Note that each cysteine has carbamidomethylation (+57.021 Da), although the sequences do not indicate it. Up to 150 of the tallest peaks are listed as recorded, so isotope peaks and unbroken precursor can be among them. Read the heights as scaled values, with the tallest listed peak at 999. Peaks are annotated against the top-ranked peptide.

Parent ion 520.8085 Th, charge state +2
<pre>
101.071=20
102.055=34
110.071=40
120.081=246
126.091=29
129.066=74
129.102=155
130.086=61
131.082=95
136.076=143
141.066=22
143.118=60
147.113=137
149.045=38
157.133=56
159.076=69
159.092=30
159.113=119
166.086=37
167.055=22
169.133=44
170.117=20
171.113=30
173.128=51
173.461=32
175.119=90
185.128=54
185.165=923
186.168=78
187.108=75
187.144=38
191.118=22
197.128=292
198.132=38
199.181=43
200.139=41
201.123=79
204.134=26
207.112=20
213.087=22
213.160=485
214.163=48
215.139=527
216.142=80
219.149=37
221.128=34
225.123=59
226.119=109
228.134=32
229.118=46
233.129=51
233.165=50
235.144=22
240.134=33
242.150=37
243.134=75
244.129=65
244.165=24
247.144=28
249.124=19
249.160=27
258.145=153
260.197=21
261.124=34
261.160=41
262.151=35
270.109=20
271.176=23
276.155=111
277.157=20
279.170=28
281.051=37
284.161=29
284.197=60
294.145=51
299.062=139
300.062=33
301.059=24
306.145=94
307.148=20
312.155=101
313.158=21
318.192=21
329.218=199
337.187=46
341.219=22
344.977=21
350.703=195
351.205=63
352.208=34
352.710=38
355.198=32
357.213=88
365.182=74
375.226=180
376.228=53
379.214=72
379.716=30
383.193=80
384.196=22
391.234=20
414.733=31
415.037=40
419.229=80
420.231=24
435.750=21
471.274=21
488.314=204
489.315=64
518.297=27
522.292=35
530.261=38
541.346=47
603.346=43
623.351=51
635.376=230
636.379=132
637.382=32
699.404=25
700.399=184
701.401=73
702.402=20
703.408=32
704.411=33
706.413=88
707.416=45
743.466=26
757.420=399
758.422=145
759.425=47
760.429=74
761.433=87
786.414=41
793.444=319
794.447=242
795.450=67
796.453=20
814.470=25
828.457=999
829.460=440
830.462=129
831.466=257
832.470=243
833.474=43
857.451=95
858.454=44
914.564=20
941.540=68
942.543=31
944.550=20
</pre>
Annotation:
828.457	y8
185.165	a2
213.160	b2
829.460	y8 isotope
757.420	y7
488.314	y4
350.703	y6²⁺
700.399	y6
758.422	y7 isotope
830.462	y8 2nd isotope
226.119	internal AGP
175.119	y1
383.193	internal GPDI
186.168	a2 isotope
701.401	y6 isotope
379.214	y7²⁺
941.540	y9
489.315	y4 isotope
351.205	y6²⁺ isotope
284.197	b3
214.163	b2 isotope
759.425	y7 2nd isotope
603.346	y5
242.150	internal LAG
262.151	y2
414.733	y8²⁺
942.543	y9 isotope
379.716	y7²⁺ isotope
341.219	b4
384.196	internal GPDI isotope
471.274	y9²⁺
270.109	internal GPD
702.402	y6 2nd isotope
Best candidate: VLAGPDILSR, secure, 98%
Modifications: none; Precursor mass error: -0.1 ppm; Explained intensity: 40%; Bonds covered: 8 of 9

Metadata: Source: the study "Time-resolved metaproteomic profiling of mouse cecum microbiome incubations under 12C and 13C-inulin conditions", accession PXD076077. Mouse cecal microbial communities were incubated anaerobically in diluted medium with inulin, either unlabeled or uniformly 13C-labeled, to trace substrate assimilation into proteins by proteomic stable isotope probing. Samples were taken over a 24-hour time course (0–24 h) with biological replicates and analysed by label-free metaproteomics. The digest was prepared with trypsin. Which instrument and fragmentation? Orbitrap Fusion and HCD.